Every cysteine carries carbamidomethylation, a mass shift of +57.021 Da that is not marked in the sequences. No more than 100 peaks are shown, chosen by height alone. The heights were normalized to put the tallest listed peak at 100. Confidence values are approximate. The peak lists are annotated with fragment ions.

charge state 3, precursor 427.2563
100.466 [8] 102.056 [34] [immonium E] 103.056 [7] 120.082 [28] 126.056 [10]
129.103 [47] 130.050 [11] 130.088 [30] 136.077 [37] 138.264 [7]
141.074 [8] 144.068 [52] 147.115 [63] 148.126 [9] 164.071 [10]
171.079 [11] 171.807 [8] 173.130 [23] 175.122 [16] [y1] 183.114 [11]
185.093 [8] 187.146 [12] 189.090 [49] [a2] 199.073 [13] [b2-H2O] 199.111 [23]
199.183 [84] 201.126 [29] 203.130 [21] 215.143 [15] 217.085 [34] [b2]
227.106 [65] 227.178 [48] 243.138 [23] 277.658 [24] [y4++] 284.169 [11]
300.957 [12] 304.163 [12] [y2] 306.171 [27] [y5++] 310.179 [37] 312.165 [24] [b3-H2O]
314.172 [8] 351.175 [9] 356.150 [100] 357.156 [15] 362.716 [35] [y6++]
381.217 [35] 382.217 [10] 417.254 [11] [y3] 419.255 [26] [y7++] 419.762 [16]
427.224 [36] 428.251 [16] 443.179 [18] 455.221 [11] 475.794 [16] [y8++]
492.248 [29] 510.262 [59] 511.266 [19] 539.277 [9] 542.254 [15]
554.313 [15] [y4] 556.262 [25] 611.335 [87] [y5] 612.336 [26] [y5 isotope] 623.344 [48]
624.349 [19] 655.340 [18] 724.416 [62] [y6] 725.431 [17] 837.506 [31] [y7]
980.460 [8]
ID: DTLLLIGHLER
Estimated confidence: 99%
Mods: none | Calculated monoisotopic mass: 1278.7296 Da | Explained intensity: 29% | Bonds covered: 9 of 10 | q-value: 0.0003 | Protein: Nuclear pore complex protein Nup205 (NUP205, Q92621) | Protein positions: 245-255 | Taxon: Homo sapiens | Termini: one end was not made by the enzyme

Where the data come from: Organism: Homo sapiens. Conditions of this sample: strain: HK-2; material: cells; treatment: sodium oxalate. Proteolysis: trypsin. The measurements used Q Exactive as the mass spectrometer and HCD for fragmentation.